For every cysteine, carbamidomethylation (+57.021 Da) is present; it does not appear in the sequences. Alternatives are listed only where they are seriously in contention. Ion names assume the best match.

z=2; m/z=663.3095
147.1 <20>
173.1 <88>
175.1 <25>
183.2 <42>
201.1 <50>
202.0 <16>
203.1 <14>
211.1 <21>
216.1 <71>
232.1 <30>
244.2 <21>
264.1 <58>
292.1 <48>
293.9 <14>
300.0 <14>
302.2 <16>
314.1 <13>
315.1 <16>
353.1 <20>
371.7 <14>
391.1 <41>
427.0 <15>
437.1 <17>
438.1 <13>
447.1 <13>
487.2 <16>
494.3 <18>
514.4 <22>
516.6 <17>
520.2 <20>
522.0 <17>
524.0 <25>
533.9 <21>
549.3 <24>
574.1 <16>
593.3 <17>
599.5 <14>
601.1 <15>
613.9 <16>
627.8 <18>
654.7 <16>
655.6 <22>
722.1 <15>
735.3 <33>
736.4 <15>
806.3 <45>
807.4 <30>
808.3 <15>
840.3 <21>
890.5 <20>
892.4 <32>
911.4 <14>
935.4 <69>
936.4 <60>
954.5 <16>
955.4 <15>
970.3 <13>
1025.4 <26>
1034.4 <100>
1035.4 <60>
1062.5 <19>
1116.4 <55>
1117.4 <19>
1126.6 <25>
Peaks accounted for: 175.1: y1+, 264.1: a2+, 292.1: b2+, 391.1: b3+, 520.2: b4+, 549.3: y4+, 735.3: y5+, 736.4: y5+ isotope, 806.3: y6+, 807.4: y6+ isotope, 935.4: y7+, 1034.4: y8+, 1035.4: y8+ isotope
Candidate: CMVEAWNFLR
Probability correct: 99%
Competing matches: none close
PTMs: only the fixed ones; Molecular formula: C59H88N16O15S2; Calculated mass: 1324.6056 Da; Precursor error: -0.9 ppm; Bond coverage: 6 of 9; Protein's organism: Homo sapiens; Precursor neutral mass: 1324.604 Da; Order not fixed by the main ion series: C1-M2, N7-L9

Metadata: Sample: Homo sapiens. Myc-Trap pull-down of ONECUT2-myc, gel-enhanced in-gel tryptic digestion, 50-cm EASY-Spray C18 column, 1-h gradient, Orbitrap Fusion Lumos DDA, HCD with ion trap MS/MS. The sample: treatment: Myc-Trap pull-down (bait ONECUT2-myc); extract: Myc-Trap immunoprecipitate, in-gel tryptic digest. Enzymatic digestion was performed using trypsin. The instrument used was Orbitrap Fusion Lumos. Expect fragment mass errors of up to 0.5 m/z.